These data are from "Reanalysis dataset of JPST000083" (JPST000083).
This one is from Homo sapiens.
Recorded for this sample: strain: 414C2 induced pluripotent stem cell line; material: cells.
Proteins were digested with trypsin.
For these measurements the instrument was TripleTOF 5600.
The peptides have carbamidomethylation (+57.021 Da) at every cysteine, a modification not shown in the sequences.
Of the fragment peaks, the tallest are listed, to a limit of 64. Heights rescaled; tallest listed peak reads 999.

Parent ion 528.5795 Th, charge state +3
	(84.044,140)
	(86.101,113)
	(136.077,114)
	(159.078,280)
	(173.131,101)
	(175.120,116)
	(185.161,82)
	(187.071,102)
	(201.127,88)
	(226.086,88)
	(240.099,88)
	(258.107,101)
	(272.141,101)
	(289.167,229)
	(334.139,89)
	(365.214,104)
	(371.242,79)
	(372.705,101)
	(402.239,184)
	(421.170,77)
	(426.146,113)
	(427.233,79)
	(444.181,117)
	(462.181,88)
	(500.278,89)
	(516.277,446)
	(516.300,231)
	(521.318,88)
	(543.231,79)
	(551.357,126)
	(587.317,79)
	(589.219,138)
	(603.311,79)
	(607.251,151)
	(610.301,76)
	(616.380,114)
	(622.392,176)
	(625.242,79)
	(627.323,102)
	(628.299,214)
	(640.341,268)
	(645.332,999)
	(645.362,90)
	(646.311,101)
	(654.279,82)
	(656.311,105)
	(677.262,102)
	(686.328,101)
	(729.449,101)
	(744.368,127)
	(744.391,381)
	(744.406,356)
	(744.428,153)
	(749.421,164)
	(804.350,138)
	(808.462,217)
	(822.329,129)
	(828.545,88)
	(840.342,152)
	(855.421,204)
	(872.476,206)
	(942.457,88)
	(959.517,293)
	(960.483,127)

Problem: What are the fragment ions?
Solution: 175.120 -> y1+ | 289.167 -> y2+ | 402.239 -> y3+ | 645.332 -> y5+ | 744.406 -> y6+ | 372.705 -> y6++ | 872.476 -> y7+ | 187.071 -> b2+ | 462.181 -> b5+ | 625.242 -> b6+ | 840.342 -> b8+ | 272.141 -> y2-NH3+ | 627.323 -> y5-H2O+ | 628.299 -> y5-NH3+ | 855.421 -> y7-NH3+ | 942.457 -> y8-NH3+ | 603.311 -> y10-H2O++ | 444.181 -> b5-H2O+ | 822.329 -> b8-H2O+ | 159.078 -> a2+ | 84.044 -> imm. E-H2O | 136.077 -> imm. Y

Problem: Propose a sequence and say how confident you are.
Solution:
1. DASSTYSQVENLNR 99%

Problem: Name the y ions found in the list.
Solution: y1, y2, y3, y5, y6 and y7.

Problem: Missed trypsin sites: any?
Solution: It has none.